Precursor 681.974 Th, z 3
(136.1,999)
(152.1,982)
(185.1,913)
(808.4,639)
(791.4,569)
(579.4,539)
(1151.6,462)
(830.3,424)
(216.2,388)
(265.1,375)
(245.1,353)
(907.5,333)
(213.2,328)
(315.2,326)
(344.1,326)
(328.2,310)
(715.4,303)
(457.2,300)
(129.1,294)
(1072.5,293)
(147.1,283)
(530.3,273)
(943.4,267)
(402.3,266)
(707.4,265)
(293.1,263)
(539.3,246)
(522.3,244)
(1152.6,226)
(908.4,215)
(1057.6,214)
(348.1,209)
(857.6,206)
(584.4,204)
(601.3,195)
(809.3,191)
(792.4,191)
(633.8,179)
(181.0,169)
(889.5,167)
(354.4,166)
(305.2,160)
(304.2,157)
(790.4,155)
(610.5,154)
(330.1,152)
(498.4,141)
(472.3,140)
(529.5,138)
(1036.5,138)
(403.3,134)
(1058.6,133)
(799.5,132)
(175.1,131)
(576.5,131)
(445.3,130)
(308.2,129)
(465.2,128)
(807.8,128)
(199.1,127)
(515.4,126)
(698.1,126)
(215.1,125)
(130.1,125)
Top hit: SQQQLHS[Phospho]PALS[Phospho]PAHSPAK
Est. probability: 99%
Close rivals: none found
Modified residues: phosphorylation on S7 and phosphorylation on S11 | Chemical formula: C81H132N26O32P2 | Monoisotopic mass: 2042.8976 Da | Protein: Protein bassoon (Bsn, O88737) | Residues: 235-252 | Order taken from the database: S1-Q2, L5-A9, L10-S11, P12-A13, P16-A17
Identified fragments:
ion	m/z
y1-H2O	129.1
y1	147.1
b2-NH3	199.1
b2	216.2
y3	315.2
y9 3+	330.1
b3	344.1
y7 2+	354.4
y4	402.3
b4	472.3
y5	539.3
y6 or y16 3+	610.5
y7	707.4
b7-H3PO4	791.4
b7-H3PO4 iso1	792.4
y9-H3PO4 or b7	889.5
y11-H3PO4	1057.6
b10-H3PO4	1072.5

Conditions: Taxon: Mus musculus. The spectra were recorded on Orbitrap Fusion Lumos. Fragments were measured at unit resolution, so match them within 0.5 m/z.